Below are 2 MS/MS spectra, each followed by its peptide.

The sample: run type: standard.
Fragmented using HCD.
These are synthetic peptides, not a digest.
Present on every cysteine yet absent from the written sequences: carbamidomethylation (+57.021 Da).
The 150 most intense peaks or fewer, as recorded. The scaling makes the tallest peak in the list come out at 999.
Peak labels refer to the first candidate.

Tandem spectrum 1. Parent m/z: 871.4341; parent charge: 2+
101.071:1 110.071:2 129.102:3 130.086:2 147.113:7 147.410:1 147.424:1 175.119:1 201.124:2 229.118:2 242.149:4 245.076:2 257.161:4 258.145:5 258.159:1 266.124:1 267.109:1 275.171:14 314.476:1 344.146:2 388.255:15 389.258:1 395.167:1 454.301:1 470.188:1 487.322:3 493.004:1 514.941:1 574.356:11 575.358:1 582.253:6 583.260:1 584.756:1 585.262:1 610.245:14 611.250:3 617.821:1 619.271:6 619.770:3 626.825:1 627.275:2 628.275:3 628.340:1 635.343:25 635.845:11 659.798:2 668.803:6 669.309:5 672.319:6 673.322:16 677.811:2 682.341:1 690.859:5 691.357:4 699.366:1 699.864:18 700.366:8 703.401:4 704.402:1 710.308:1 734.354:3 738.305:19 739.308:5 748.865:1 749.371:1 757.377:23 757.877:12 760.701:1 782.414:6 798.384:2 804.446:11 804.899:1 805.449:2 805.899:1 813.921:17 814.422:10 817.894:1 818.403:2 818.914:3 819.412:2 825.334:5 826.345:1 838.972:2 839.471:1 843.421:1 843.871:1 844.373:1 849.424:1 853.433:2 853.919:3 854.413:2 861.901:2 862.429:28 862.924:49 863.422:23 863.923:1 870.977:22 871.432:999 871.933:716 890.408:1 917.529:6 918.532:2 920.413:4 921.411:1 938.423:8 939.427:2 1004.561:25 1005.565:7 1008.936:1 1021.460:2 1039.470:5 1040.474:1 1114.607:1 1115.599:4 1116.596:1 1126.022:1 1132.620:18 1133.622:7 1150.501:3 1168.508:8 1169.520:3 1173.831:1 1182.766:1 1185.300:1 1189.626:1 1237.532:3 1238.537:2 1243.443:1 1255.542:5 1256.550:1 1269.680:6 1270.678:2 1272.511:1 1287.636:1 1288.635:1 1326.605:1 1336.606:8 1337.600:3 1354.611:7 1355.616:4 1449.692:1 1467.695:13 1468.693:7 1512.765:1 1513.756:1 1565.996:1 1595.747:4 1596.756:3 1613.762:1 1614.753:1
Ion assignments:
147.113	y1
275.171	y2
388.255	y3
487.322	y4
574.356	y5
703.401	y6
804.446	y7
917.529	y8
1004.561	y9
1132.620	y10
1269.680	y11
635.343	y11++
699.864	y12++
1513.756	y13
757.377	y13++
813.921	y14++
229.118	b2
344.146	b3
610.245	b5
738.305	b6
825.334	b7
938.423	b8
1039.470	b9
1168.508	b10
584.756	b10++
1255.542	b11
628.275	b11++
1354.611	b12
677.811	b12++
1467.695	b13
734.354	b13++
1595.747	b14
798.384	b14++
129.102	y1-H2O
130.086	y1-NH3
257.161	y2-H2O
258.145	y2-NH3
1114.607	y10-H2O
1115.599	y10-NH3
626.825	y11-NH3++
690.859	y12-H2O++
748.865	y13-NH3++
920.413	b8-H2O
1021.460	b9-H2O
1150.501	b10-H2O
1237.532	b11-H2O
619.271	b11-H2O++
1336.606	b12-H2O
668.803	b12-H2O++
1449.692	b13-H2O
201.124	a2
582.253	a5
710.308	a6
862.429	prec-H2O++
862.924	prec-NH3++
871.432	prec++
242.149	internal-LQ
245.076	internal-DE
266.124	internal-HQ
267.109	internal-EH
395.167	internal-EHQ
101.071	imm. Q
110.071	imm. H
389.258	y3 iso1
575.358	y5 iso1
583.260	a5 iso1
585.262	b10++ iso1
611.250	b5 iso1
619.770	b11-H2O++ iso1
635.845	y11++ iso1
669.309	b12-H2O++ iso1
691.357	y12-H2O++ iso1
700.366	y12++ iso1
704.402	y6 iso1
739.308	b6 iso1
749.371	y13-NH3++ iso1
757.877	y13++ iso1
805.449	y7 iso1
814.422	y14++ iso1
826.345	b7 iso1
863.422	prec-NH3++ iso1
863.923	prec-NH3++ iso2
871.933	prec++ iso1
918.532	y8 iso1
921.411	b8-H2O iso1
939.427	b8 iso1
1005.565	y9 iso1
1040.474	b9 iso1
1116.596	y10-NH3 iso1
1133.622	y10 iso1
1169.520	b10 iso1
1238.537	b11-H2O iso1
1256.550	b11 iso1
1270.678	y11 iso1
1337.600	b12-H2O iso1
1355.616	b12 iso1
1468.693	b13 iso1
1596.756	b14 iso1
Top hit: DIDEHQSLTESVLQK
Conf.: 99%
PTMs: none; Matched intensity: 95%; Cleavages seen: 14 of 14; Observed mass: 1740.854 Da

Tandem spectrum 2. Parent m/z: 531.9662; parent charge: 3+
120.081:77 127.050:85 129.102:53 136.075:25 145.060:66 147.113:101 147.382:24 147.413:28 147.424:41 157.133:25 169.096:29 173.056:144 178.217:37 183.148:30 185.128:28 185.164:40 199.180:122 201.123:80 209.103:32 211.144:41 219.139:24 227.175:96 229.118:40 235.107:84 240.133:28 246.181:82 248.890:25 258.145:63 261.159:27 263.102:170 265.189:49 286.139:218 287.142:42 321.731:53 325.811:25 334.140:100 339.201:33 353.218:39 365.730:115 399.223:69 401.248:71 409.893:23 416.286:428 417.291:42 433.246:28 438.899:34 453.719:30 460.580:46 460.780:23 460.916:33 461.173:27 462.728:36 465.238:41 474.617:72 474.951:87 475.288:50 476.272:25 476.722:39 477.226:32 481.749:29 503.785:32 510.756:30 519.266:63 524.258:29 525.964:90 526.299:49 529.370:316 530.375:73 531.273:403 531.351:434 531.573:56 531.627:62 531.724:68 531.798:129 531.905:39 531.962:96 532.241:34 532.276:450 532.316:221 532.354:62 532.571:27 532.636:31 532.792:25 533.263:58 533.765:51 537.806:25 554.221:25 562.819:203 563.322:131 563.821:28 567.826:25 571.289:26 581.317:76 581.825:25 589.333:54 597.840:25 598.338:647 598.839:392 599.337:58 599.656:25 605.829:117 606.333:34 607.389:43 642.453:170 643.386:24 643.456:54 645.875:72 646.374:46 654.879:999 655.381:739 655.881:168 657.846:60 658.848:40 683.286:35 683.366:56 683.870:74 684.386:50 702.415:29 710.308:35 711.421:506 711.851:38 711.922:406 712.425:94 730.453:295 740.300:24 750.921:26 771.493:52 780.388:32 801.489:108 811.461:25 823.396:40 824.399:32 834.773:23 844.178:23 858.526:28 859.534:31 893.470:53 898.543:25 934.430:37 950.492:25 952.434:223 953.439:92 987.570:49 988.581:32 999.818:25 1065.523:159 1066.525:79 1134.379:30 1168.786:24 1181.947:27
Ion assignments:
147.113	y1
246.181	y2
416.286	y4
529.370	y5
265.189	y5++
642.453	y6
321.731	y6++
771.493	y7
858.526	y8
987.570	y9
562.819	y10++
598.338	y11++
654.879	y12++
711.421	y13++
474.617	y13+++
173.056	b2
286.139	b3
399.223	b4
823.396	b8
952.434	b9
476.722	b9++
1065.523	b10
129.102	y1-H2O
589.333	y11-H2O++
645.875	y12-H2O++
702.415	y13-H2O++
934.430	b9-H2O
524.258	b10-H2O++
145.060	a2
258.145	a3
525.964	prec-H2O+++
531.962	prec+++
157.133	internal-LA-CO
185.128	internal-LA
199.180	internal-IL-CO
201.123	internal-DI-CO
209.103	internal-AH
227.175	internal-IL
229.118	internal-DI
287.142	b3 iso1
417.291	y4 iso1
474.951	y13+++ iso1
475.288	y13+++ iso2
477.226	b9++ iso1
526.299	prec-H2O+++ iso1
530.375	y5 iso1
563.322	y10++ iso1
563.821	y10++ iso2
598.839	y11++ iso1
599.337	y11++ iso2
643.456	y6 iso1
646.374	y12-H2O++ iso1
655.381	y12++ iso1
655.881	y12++ iso2
711.922	y13++ iso1
712.425	y13++ iso2
824.399	b8 iso1
859.534	y8 iso1
953.439	b9 iso1
988.581	y9 iso1
1066.525	b10 iso1
Top hit: GDILAHESELLGLVK
Conf.: 99%
PTMs: none; Matched intensity: 61%; Cleavages seen: 12 of 14; Observed mass: 1592.877 Da